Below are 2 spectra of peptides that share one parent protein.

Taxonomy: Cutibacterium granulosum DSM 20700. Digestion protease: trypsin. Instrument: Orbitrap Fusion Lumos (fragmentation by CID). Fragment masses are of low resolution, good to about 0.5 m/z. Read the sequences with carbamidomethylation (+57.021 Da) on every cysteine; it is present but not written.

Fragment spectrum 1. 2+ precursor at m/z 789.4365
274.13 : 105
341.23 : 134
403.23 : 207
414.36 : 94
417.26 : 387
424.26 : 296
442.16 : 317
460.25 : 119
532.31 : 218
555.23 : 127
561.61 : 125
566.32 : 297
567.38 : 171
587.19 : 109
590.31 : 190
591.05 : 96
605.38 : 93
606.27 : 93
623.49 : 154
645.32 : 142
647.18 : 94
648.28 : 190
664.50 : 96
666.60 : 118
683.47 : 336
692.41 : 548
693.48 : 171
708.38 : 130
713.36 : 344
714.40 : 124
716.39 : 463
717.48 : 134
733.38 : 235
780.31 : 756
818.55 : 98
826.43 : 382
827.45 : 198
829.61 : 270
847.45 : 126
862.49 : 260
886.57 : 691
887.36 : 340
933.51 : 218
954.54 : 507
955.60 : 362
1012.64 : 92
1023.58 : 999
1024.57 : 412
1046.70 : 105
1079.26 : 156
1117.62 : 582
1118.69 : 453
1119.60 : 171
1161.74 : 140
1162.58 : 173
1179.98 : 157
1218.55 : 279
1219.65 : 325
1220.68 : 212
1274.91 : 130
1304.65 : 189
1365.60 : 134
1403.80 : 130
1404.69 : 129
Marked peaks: 417.26 (y3), 532.31 (y4), 555.23 (b6), 590.31 (y11++), 645.32 (y5), 683.47 (y13++), 692.41 (b7), 693.48 (b7 isotope), 716.39 (y6), 717.48 (y6 isotope), 780.31 (prec-H2O++), 829.61 (y7), 862.49 (b9), 886.57 (y8), 933.51 (b10), 1023.58 (y9), 1024.57 (y9 isotope), 1046.70 (b11), 1161.74 (b12), 1365.60 (y13), 1403.80 (b14), 1404.69 (b14 isotope)
Best match: IVADGVHGLALDLER, confident

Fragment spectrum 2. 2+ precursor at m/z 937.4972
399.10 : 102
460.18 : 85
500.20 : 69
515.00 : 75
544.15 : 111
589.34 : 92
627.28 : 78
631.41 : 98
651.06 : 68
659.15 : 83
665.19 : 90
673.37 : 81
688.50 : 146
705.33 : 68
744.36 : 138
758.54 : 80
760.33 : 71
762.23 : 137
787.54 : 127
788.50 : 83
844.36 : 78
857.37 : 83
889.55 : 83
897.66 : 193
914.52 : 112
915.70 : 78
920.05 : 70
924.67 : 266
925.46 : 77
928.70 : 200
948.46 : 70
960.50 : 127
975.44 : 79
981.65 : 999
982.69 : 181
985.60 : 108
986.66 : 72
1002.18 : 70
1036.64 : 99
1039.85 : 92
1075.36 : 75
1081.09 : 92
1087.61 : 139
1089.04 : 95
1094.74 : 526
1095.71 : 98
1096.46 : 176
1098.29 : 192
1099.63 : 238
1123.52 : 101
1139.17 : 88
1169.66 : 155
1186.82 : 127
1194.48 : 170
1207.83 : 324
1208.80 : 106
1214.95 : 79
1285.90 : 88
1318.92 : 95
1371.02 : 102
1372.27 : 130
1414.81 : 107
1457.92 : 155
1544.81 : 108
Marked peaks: 589.34 (y5), 688.50 (y6), 787.54 (y7), 788.50 (y7 isotope), 924.67 (y8), 928.70 (prec-H2O++), 981.65 (y9), 982.69 (y9 isotope), 1087.61 (b10), 1094.74 (y10), 1095.71 (y10 isotope), 1186.82 (b11), 1207.83 (y11), 1208.80 (y11 isotope), 1285.90 (b12), 1371.02 (y12), 1414.81 (b13), 1457.92 (y13)
Best match: ESTVSYLIGHVVEEALK, confident

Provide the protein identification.
Glutamyl-tRNA reductase (hemA, A0A9X5LUD5).

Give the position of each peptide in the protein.
ESTVSYLIGHVVEEALK (117-133), IVADGVHGLALDLER (303-317).

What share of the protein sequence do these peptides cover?
Coverage = 32/430 residues = 7%.